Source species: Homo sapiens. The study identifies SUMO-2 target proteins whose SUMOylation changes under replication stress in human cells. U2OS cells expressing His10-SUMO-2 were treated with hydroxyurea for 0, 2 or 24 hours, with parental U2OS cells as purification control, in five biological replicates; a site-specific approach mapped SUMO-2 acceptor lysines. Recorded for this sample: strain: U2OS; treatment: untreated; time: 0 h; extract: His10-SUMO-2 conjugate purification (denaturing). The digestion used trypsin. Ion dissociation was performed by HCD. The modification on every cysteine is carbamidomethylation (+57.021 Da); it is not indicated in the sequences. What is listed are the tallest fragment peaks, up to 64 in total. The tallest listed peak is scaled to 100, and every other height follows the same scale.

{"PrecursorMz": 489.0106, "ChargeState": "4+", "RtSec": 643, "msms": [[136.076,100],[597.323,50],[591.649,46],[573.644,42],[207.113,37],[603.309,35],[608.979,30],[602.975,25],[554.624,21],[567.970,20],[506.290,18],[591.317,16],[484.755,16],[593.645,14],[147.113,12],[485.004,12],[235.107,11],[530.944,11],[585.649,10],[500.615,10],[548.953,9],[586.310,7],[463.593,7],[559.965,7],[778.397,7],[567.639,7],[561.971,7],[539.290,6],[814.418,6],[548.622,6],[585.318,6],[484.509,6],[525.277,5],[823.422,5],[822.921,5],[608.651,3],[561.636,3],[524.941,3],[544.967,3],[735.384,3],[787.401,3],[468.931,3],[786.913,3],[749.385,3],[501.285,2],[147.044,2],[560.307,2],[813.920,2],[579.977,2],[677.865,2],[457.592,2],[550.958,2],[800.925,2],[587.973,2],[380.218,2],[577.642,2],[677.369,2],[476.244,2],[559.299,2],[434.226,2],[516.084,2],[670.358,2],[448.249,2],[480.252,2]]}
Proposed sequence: YASDLQRHRRVHTGEK
Match confidence: probable, 95%
Next best: -
Elemental formula: C82H133N31O25
Error: +2.3 ppm
Share of listed intensity explained: 54%
Bonds covered: 8 of 15
From protein: Zinc finger protein 319 (ZNF319, Q9P2F9)
Position in protein: 497-512
Taxon: Homo sapiens
Residues the ladder does not order: S3-D4, L5-R7, H8-R10, V11-H12, T13-G14
Explained peaks:
136.076	imm Y
147.113	y1
207.113	a2
235.107	b2
434.226	y4
484.509	parent-H2O++++
484.755	parent-NH3++++
485.004	parent-NH3++++ M+1
506.290	y12+++
559.965	b14+++
560.307	y9++
573.644	y14+++
597.323	y15+++
602.975	b15+++
603.309	b15+++ M+1
670.358	y6